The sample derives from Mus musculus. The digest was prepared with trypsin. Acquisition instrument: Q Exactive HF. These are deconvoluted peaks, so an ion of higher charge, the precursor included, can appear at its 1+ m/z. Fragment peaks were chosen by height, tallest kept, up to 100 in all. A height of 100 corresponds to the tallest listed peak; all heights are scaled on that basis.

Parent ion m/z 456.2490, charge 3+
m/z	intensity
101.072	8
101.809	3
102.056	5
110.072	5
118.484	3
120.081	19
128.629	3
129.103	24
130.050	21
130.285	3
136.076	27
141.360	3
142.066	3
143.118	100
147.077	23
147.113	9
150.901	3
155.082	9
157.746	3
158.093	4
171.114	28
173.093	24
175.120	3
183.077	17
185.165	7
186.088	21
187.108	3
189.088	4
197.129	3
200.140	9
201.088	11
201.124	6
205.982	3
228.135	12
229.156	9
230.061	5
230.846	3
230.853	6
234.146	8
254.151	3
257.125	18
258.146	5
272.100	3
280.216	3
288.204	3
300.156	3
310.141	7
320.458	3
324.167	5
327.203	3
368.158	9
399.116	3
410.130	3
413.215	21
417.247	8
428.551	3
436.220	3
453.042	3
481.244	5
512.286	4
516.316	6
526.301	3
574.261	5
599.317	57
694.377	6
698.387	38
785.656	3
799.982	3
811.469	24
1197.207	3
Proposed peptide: AVEAGQLVSVHEK
Probability correct: 0.99
Other contenders: none
PTMs: none
Calculated mass: 1365.7252 Da
Share of listed intensity explained: 60%
Bond coverage: 8 of 12
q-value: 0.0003
From protein: rRNA-processing protein UTP23 homolog (Utp23, Q9CX11)
Marked peaks: 147.113 = y1, 413.215 = y3, 512.286 = y4, 599.317 = y5, 698.387 = y6, 811.469 = y7, 171.114 = b2, 300.156 = b3, 129.103 = y1-18, 258.146 = y2-18, 143.118 = a2, 158.093 = int(GQ-28), 173.093 = int(EA-28), 183.077 = int(EA-18), 186.088 = int(GQ), 187.108 = int(VS), 201.088 = int(EA), 257.125 = int(AGQ), 324.167 = int(SVH), 101.072 = imm. Q, 102.056 = imm. E, 110.072 = imm. H